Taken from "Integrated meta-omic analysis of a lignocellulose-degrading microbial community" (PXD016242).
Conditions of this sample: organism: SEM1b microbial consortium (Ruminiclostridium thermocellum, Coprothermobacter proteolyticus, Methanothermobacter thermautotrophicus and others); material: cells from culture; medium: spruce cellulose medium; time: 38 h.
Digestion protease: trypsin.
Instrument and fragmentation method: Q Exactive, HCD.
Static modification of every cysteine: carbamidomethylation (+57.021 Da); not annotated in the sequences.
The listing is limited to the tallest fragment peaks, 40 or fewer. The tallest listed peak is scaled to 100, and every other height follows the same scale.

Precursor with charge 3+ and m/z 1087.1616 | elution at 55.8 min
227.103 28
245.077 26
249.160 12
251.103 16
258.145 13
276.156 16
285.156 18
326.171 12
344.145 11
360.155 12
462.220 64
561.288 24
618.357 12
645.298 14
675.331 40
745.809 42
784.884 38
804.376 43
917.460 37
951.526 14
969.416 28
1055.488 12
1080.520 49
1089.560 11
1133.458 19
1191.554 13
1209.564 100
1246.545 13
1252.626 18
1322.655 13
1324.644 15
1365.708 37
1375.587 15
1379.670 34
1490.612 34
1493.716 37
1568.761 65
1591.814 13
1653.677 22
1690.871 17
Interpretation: YSLGSHPDEM(ox)IEDYLNGIEYLENVGEEK
ID confidence: almost certain, 99%
Close rivals: nothing close
Mods: oxidation on M10 | Formula: C142H211N33O53S | Calculated mass: 3258.4551 Da | Backbone bonds with an ion: 18 of 27 | Residues whose order the peaks leave open: Y1-S2, L3-H6, P7-M10, G25-E26, E27-K28
Fragment assignments:
227.103 28 unassigned
245.077 26 internal-DE
249.160 12 unassigned
251.103 16 b(2)+
258.145 13 y(2)-H2O+
276.156 16 y(2)+
285.156 18 internal-LNG
326.171 12 unassigned
344.145 11 unassigned
360.155 12 unassigned
462.220 64 y(4)+
561.288 24 y(5)+
618.357 12 unassigned
645.298 14 b(6)+
675.331 40 y(6)+
745.809 42 b(13)++
784.884 38 unassigned
804.376 43 y(7)+
917.460 37 y(8)+
951.526 14 unassigned
969.416 28 b(17)++
1055.488 12 unassigned
1080.520 49 y(9)+
1089.560 11 unassigned
1133.458 19 b(10)+
1191.554 13 y(10)-H2O+
1209.564 100 y(10)+
1246.545 13 b(11)+
1252.626 18 unassigned
1322.655 13 y(11)+
1324.644 15 unassigned
1365.708 37 unassigned
1375.587 15 b(12)+
1379.670 34 y(12)+
1490.612 34 b(13)+
1493.716 37 y(13)+
1568.761 65 unassigned
1591.814 13 unassigned
1653.677 22 b(14)+
1690.871 17 unassigned